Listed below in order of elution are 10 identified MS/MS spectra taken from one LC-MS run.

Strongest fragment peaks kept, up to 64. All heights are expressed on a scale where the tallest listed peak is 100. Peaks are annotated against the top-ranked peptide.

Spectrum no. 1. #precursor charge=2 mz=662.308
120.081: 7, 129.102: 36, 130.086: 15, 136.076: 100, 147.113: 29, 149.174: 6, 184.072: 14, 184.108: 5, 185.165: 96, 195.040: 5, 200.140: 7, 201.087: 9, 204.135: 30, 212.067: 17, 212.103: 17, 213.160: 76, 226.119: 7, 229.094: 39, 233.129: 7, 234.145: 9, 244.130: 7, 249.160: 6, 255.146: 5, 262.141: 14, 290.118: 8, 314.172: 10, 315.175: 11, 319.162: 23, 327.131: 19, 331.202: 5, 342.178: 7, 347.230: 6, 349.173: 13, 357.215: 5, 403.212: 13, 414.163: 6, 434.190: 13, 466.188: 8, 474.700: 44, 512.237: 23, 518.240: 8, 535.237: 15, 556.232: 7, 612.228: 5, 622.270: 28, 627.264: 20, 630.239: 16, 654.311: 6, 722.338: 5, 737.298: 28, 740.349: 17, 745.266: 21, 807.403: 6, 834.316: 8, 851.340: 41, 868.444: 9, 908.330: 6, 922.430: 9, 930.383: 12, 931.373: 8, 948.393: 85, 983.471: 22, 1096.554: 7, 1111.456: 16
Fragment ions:
147.113: y(1)
204.135: y(2)
319.162: y(3)
434.190: y(4)
535.237: y(5)
622.270: y(6)
737.298: y(7)
851.340: y(8)
948.393: y(9)
474.700: y(9)^2+
1111.456: y(10)
556.232: y(10)^2+
213.160: b(2)
129.102: y(1)-H2O
130.086: y(1)-NH3
834.316: y(8)-NH3
930.383: y(9)-H2O
931.373: y(9)-NH3
466.188: y(9)-NH3^2+
185.165: a(2)
184.108: int(PN-CO)
212.103: int(PN)
327.131: int(PND)
414.163: int(PNDS)
630.239: int(PNDSTD)
136.076: imm. Y
Candidates:
1) VLYPNDSTDDGK (prob. 99%)
PTMs: none
Elemental formula: C56H86N14O23
Source protein: Alpha-1,4 glucan phosphorylase (glgP, D5RDL7)
Observed mass: 1322.601 Da
Likely interfering peptide: NNIDKIDYSDK [z=2] - b(2) 229.094, y(2) 262.141, b(3) 342.178, y(3) 349.173, y(4) 512.237, y(5) 627.264, y(6) 740.349, y(7) 868.444, y(8) 983.471, y(9) 1096.554

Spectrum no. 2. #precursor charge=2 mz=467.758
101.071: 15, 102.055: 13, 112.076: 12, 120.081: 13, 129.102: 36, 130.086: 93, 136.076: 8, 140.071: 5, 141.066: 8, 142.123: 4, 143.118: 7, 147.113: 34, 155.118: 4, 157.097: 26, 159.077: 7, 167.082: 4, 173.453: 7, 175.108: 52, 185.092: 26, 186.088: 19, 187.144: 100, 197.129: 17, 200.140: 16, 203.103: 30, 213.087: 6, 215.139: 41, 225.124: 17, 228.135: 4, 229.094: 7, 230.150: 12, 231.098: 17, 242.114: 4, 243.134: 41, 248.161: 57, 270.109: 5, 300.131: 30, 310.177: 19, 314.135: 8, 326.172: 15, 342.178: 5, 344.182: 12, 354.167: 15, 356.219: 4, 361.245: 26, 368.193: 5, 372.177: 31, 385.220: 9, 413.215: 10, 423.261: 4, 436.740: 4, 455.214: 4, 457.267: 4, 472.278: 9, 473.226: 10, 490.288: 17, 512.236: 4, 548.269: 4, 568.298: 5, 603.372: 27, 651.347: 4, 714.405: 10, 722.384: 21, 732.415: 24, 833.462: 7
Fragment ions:
147.113: y(1)
248.161: y(2)
361.245: y(3)
490.288: y(4)
603.372: y(5)
732.415: y(6)
833.462: y(7)
203.103: b(2)
129.102: y(1)-H2O
130.086: y(1)-NH3
230.150: y(2)-H2O
472.278: y(4)-H2O
714.405: y(6)-H2O
185.092: b(2)-H2O
314.135: b(3)-H2O
175.108: a(2)
326.172: int(TEL-H2O)
344.182: int(TEL)
354.167: int(ELE-H2O)
356.219: int(LEI)
372.177: int(ELE)
457.267: int(LEIT)
473.226: int(TELE)
102.055: imm. E
Candidates:
1) TTELEITK (prob. 99%)
PTMs: none
Elemental formula: C40H71N9O16
Source protein: ATP synthase subunit b (atpF, Q8RGD8)
Observed mass: 933.501 Da

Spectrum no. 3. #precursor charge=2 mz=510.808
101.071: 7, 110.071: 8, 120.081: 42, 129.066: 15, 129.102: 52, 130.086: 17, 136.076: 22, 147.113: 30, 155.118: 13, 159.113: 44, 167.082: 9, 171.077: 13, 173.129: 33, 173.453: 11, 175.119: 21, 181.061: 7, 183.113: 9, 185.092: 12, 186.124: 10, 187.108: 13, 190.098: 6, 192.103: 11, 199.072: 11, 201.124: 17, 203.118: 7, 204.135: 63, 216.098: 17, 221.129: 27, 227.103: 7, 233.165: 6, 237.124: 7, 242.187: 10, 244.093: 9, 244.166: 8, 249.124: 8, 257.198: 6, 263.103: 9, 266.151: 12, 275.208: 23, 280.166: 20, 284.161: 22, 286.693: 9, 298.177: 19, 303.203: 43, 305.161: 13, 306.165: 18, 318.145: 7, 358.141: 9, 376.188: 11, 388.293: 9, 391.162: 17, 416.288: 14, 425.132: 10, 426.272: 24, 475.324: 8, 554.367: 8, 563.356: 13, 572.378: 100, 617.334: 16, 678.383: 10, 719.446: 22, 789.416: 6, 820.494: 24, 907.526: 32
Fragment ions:
147.113: y(1)
275.208: y(2)
388.293: y(3)
475.324: y(4)
572.378: y(5)
286.693: y(5)^2+
719.446: y(6)
820.494: y(7)
907.526: y(8)
201.124: b(2)
129.102: y(1)-H2O
130.086: y(1)-NH3
257.198: y(2)-H2O
554.367: y(5)-H2O
183.113: b(2)-H2O
284.161: b(3)-H2O
173.129: a(2)
280.166: int(PSI-H2O)
298.177: int(PSI)
426.272: int(PSIK)
120.081: imm. F
Candidates:
1) LSTFPSIKK (prob. 99%)
PTMs: none
Elemental formula: C48H81N11O13
Source protein: SH3b domain-containing protein (HMPREF0397_0745, D5RC10)
Observed mass: 1019.601 Da
Likely interfering peptide: TNQDFIVGK [z=2] - y(2) 204.135, b(2) 216.098, y(3) 303.203, y(4) 416.288, y(5) 563.356, y(6) 678.383

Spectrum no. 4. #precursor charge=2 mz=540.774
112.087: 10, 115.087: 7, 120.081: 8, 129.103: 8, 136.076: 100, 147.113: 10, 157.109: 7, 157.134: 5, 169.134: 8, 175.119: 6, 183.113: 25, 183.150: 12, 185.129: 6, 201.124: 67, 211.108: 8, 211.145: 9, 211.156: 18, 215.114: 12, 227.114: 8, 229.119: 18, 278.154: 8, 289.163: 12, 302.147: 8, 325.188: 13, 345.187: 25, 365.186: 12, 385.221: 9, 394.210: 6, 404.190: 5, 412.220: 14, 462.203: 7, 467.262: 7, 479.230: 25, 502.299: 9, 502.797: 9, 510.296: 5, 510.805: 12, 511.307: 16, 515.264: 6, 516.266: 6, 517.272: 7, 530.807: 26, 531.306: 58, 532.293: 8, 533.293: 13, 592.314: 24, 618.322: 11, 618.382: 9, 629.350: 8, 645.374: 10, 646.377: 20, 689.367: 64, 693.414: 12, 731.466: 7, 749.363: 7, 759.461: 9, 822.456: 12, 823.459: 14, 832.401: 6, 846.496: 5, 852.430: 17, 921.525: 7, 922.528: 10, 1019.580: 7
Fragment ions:
147.113: y(1)
278.154: y(2)
365.186: y(3)
479.230: y(4)
592.314: y(5)
689.367: y(6)
345.187: y(6)^2+
852.430: y(7)
229.119: b(2)
129.103: y(1)-H2O
462.203: y(4)-NH3
211.108: b(2)-H2O
201.124: a(2)
183.150: int(PL-CO)
211.145: int(PL)
325.188: int(PLN)
412.220: int(PLNS)
136.076: imm. Y
Candidates:
1) EVYPLNSMK (prob. 99%)
PTMs: none
Elemental formula: C48H77N11O15S
Source protein: L-serine ammonia-lyase (sdaA, D5RCJ4)
Observed mass: 1079.533 Da

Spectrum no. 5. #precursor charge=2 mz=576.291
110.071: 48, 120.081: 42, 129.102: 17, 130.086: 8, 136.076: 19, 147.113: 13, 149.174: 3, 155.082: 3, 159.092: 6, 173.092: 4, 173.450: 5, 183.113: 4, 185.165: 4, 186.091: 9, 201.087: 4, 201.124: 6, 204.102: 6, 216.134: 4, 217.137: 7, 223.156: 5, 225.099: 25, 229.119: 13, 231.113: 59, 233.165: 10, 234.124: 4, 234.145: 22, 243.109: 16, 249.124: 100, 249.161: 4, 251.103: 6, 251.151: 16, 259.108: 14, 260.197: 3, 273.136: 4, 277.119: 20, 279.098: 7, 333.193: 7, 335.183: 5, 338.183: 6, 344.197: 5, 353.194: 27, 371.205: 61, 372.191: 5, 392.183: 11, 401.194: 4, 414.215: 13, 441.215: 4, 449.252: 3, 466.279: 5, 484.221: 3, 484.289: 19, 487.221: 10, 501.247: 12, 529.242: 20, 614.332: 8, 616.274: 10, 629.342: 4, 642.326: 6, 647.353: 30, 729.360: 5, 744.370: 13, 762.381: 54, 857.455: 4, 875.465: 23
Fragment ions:
147.113: y(1)
234.145: y(2)
371.205: y(3)
484.289: y(4)
647.353: y(5)
762.381: y(6)
875.465: y(7)
277.119: b(2)
129.102: y(1)-H2O
130.086: y(1)-NH3
216.134: y(2)-H2O
353.194: y(3)-H2O
466.279: y(4)-H2O
629.342: y(5)-H2O
744.370: y(6)-H2O
857.455: y(7)-H2O
259.108: b(2)-H2O
372.191: b(3)-H2O
487.221: b(4)-H2O
249.124: a(2)
201.124: int(ID-CO)
223.156: int(LH-CO)
225.099: int(HS)
229.119: int(ID)
251.103: int(DY-CO)
251.151: int(LH)
279.098: int(DY)
338.183: int(LHS)
392.183: int(IDY)
414.215: int(YLH)
501.247: int(YLHS)
529.242: int(DYLH)
110.071: imm. H
120.081: imm. F
136.076: imm. Y
Candidates:
1) EFIDYLHSK (prob. 99%)
PTMs: none
Elemental formula: C54H78N12O16
Source protein: Putative HAD hydrolase, TIGR01457 family (HMPREF0397_1464, D5RE29)
Observed mass: 1150.567 Da

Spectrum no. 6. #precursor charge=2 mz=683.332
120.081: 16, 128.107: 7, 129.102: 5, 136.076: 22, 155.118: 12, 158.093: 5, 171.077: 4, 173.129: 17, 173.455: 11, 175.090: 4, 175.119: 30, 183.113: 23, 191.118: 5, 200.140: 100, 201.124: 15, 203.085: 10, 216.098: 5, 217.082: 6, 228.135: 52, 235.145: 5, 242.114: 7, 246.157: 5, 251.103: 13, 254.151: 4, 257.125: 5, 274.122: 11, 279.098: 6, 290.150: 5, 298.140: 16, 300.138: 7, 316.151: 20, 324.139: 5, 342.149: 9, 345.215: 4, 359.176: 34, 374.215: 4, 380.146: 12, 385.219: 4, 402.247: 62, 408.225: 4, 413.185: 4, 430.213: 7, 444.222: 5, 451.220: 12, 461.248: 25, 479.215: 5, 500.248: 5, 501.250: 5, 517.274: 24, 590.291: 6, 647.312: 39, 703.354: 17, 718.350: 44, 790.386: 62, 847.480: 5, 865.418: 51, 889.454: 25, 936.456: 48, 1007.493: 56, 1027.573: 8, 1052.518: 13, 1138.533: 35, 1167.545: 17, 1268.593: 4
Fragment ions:
175.119: y(1)
246.157: y(2)
374.215: y(3)
461.248: y(4)
590.291: y(5)
647.312: y(6)
718.350: y(7)
865.418: y(8)
936.456: y(9)
1007.493: y(10)
1138.533: y(11)
228.135: b(2)
359.176: b(3)
430.213: b(4)
501.250: b(5)
158.093: y(1)-NH3
444.222: y(4)-NH3
342.149: b(3)-NH3
413.185: b(4)-NH3
200.140: a(2)
175.090: int(MA-CO)
203.085: int(MA)
216.098: int(SQ)
217.082: int(ES)
274.122: int(MAA)
290.150: int(AAF)
120.081: imm. F
Candidates:
1) NLMAAFAGESQAR (prob. 99%)
PTMs: none
Elemental formula: C57H92N18O19S
Source protein: Rubredoxin (rbr, D5RD91)
Observed mass: 1364.649 Da

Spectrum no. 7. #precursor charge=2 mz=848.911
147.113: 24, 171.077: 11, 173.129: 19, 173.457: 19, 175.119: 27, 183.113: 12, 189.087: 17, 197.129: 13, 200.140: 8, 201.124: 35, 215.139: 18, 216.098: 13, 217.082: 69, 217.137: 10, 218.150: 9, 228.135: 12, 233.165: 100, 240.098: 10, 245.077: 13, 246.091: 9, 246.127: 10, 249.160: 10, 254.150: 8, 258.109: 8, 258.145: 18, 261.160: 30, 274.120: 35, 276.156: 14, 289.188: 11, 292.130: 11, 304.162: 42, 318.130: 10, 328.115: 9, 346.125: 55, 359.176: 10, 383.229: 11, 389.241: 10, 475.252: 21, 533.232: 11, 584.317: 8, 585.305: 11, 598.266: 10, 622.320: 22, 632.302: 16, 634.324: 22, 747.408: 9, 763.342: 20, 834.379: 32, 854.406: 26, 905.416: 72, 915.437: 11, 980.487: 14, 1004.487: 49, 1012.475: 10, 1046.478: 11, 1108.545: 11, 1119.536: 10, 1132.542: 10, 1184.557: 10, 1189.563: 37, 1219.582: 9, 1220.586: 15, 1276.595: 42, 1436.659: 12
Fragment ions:
147.113: y(1)
276.156: y(2)
389.241: y(3)
634.324: y(5)
747.408: y(6)
1119.536: y(9)
1220.586: y(10)
1436.659: y(12)
261.160: b(2)
258.145: y(2)-H2O
1046.478: b(9)-NH3
233.165: a(2)
318.130: int(TDT)
328.115: int(TDE-H2O)
346.125: int(TDE)
359.176: int(INM)
Candidates:
1) FITDTDEQINMIEK (prob. 99%)
PTMs: none
Elemental formula: C73H117N17O27S
Source protein: Formate--tetrahydrofolate ligase (fhs, Q8RHF4)
Observed mass: 1695.807 Da
Likely interfering peptide: GSFMSGQVAAMVNDER [z=2] - y(1) 175.119, b(3) 292.130, y(2) 304.162, y(4) 533.232, y(5) 632.302, y(6) 763.342, y(7) 834.379, y(8) 905.416, y(9) 1004.487, y(10) 1132.542, y(11) 1189.563, y(12) 1276.595

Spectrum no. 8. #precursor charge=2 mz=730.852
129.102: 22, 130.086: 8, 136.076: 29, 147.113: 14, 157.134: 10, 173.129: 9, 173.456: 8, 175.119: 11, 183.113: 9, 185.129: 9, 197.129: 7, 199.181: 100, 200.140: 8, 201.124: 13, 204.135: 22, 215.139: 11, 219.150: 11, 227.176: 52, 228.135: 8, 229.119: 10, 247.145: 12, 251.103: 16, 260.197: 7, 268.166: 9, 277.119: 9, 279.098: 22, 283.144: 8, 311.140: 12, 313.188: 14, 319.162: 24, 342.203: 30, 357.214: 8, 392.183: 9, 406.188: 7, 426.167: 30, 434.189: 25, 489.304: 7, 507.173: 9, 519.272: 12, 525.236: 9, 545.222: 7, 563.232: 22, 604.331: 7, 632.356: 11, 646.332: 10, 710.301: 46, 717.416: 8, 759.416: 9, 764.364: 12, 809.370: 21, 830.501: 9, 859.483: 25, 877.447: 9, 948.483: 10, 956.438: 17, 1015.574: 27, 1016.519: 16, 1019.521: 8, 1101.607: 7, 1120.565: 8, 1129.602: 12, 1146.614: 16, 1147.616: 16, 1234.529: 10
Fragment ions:
147.113: y(1)
204.135: y(2)
319.162: y(3)
434.189: y(4)
563.232: y(5)
710.301: y(6)
809.370: y(7)
956.438: y(8)
1234.529: y(10)
227.176: b(2)
342.203: b(3)
129.102: y(1)-H2O
130.086: y(1)-NH3
545.222: y(5)-H2O
199.181: a(2)
201.124: int(LD-CO)
219.150: int(FV-CO)
229.119: int(LD)
247.145: int(FV)
251.103: int(DY-CO)
277.119: int(FE)
279.098: int(DY)
283.144: int(YF-CO)
311.140: int(YF)
392.183: int(LDY)
426.167: int(DYF)
507.173: int(FEDD)
525.236: int(DYFV)
136.076: imm. Y
Candidates:
1) ILDYFVFEDDGK (prob. 99%)
PTMs: none
Elemental formula: C69H97N13O22
Source protein: ABC transporter, ATP-binding protein (HMPREF0397_0119, D5RA84)
Observed mass: 1459.689 Da

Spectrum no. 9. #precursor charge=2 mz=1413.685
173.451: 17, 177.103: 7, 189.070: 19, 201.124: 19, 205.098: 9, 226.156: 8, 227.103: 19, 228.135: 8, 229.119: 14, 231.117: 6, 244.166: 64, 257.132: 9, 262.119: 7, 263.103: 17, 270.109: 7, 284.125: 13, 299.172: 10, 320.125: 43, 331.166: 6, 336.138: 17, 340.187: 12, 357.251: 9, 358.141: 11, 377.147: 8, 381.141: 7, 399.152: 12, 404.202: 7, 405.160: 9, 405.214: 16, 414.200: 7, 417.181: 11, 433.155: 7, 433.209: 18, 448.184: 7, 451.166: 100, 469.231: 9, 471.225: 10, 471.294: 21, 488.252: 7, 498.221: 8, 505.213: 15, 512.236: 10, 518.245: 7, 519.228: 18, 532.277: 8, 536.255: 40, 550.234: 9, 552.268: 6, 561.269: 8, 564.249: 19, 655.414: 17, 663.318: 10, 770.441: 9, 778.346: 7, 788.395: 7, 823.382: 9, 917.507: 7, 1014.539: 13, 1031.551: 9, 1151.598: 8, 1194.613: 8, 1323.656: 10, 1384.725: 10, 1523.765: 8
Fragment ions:
244.166: y(2)
357.251: y(3)
471.294: y(4)
655.414: y(6)
770.441: y(7)
917.507: y(8)
1031.551: y(9)
1194.613: y(10)
1323.656: y(11)
1523.765: y(13)
189.070: b(2)
336.138: b(3)
451.166: b(4)
564.249: b(5)
663.318: b(6)
778.346: b(7)
226.156: y(2)-H2O
433.155: b(4)-H2O
536.255: a(5)
270.109: int(DGP)
284.125: int(GPE)
299.172: int(ALN)
320.125: int(GFD)
340.187: int(PEI)
377.147: int(NFD)
399.152: int(DGPE)
414.200: int(DALN)
433.209: int(GFDI)
448.184: int(NFDA)
469.231: int(PEIE)
Candidates:
1) MGFDIVDGPEIETVEYNFDALNIPK (prob. 99%)
PTMs: none
Elemental formula: C128H192N28O42S
Source protein: Phenylalanine--tRNA ligase alpha subunit (pheS, Q8RHB4)
Observed mass: 2825.355 Da

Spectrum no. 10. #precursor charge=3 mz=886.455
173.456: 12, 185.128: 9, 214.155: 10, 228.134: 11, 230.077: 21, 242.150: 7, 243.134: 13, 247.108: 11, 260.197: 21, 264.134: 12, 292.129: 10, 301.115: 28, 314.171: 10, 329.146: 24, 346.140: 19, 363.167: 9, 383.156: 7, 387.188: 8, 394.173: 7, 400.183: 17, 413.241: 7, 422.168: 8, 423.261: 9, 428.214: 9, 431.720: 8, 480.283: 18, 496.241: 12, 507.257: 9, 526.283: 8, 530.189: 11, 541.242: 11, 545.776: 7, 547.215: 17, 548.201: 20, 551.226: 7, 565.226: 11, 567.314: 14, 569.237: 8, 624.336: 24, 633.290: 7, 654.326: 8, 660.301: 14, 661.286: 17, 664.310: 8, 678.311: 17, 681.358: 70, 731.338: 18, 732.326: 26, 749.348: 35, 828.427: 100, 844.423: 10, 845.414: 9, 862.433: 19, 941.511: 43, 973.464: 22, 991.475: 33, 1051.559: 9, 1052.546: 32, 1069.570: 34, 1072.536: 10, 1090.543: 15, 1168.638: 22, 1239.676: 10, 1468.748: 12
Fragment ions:
260.197: y(2)
423.261: y(3)
480.283: y(4)
567.314: y(5)
624.336: y(6)
681.358: y(7)
828.427: y(8)
941.511: y(9)
1069.570: y(10)
1168.638: y(11)
1239.676: y(12)
1468.748: y(14)
292.129: b(2)
363.167: b(3)
565.226: b(5)
678.311: b(6)
749.348: b(7)
862.433: b(8)
991.475: b(9)
1090.543: b(10)
1051.559: y(10)-H2O
1052.546: y(10)-NH3
526.283: y(10)-H2O^2+
346.140: b(3)-NH3
547.215: b(5)-H2O
548.201: b(5)-NH3
660.301: b(6)-H2O
661.286: b(6)-NH3
731.338: b(7)-H2O
732.326: b(7)-NH3
844.423: b(8)-H2O
845.414: b(8)-NH3
973.464: b(9)-H2O
1072.536: b(10)-H2O
264.134: a(2)
185.128: int(IA)
214.155: int(QI-CO)
228.134: int(VQ)
230.077: int(ND)
242.150: int(QI)
243.134: int(LE)
301.115: int(NDA)
314.171: int(ALE)
329.146: int(VND)
387.188: int(ASDI)
400.183: int(VNDA)
413.241: int(DIAL)
428.214: int(VVND)
Candidates:
1) QYASDIALEVVNDAVQIFGGSGYLK (prob. 99%)
PTMs: none
Elemental formula: C120H185N29O39
Source protein: Rubredoxin (bcd, D5RDA0)
Observed mass: 2656.343 Da

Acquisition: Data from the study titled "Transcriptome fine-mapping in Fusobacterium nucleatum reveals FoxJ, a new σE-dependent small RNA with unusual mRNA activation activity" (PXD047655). Source organism: Fusobacterium nucleatum subsp. nucleatum ATCC 23726. Recorded for this sample: strain: ATCC 23726; material: cells; genome: NZ_CP028109.1. Proteins were cut into peptides with trypsin. Setup: Orbitrap Fusion, HCD.